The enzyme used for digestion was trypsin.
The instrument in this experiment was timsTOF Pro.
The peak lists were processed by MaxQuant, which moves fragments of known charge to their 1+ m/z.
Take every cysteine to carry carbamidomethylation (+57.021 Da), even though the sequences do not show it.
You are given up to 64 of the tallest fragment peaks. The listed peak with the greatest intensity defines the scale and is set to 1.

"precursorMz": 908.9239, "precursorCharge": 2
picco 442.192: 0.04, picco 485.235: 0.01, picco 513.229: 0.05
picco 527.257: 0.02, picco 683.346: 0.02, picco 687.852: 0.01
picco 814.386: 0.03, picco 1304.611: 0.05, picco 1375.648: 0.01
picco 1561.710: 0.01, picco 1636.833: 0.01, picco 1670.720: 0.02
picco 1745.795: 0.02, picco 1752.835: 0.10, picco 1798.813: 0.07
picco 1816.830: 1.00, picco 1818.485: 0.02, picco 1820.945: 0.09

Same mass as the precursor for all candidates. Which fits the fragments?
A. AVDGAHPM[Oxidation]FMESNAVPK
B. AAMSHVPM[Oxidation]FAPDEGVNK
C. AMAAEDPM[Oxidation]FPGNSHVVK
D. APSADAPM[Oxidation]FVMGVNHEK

D, sequence APSADAPM[Oxidation]FVMGVNHEK.

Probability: 0.95
Fragment annotation: b5 (442.192); a6 (485.235); b6 (513.229); y4 (527.257); y6 (683.346); y7 (814.386); y11 (1304.611); y12 (1375.648); y14 (1561.710); b16 (1670.720); y16 (1745.795); prec (1816.830)